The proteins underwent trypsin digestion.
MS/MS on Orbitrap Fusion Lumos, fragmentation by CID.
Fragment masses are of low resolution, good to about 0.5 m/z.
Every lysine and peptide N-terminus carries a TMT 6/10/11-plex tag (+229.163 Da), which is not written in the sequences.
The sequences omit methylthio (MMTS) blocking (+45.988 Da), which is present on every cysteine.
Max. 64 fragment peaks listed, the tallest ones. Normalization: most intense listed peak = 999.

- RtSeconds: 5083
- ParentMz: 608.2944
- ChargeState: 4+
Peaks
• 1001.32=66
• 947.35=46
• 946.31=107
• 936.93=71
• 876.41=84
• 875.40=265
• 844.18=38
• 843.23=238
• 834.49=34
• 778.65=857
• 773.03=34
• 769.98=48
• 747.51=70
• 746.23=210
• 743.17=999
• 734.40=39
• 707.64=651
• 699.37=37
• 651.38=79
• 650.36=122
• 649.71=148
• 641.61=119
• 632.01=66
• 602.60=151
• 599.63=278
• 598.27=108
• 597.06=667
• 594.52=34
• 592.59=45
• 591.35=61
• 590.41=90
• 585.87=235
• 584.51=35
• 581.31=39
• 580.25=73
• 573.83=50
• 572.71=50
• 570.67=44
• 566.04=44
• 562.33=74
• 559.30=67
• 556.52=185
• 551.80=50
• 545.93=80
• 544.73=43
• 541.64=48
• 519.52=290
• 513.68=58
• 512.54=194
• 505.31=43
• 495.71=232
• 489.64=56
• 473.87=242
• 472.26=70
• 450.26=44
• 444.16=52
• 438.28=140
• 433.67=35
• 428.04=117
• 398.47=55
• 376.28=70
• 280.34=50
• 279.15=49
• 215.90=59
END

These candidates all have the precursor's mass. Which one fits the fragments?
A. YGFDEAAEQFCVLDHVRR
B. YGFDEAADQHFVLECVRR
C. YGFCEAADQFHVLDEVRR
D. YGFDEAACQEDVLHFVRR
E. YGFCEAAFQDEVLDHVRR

C, peptide YGFCEAADQFHVLDEVRR. b and y ions with a match: 6 for A, 6 for B, 23 for C, 8 for D and 17 for E.

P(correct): 99%
Annotation:
438.28,b5^2+
450.26,b2
473.87,b6^2+
495.71,y12^3+
512.54,y8^2+
519.52,y13^3+
559.30,y4
585.87,y9^2+
597.06,b3
649.71,y10^2+
707.64,y11^2+
743.17,y12^2+
746.23,b4
778.65,y13^2+
843.23,y14^2+
875.40,b5
876.41,b5 iso1
946.31,b6
947.35,b6 iso1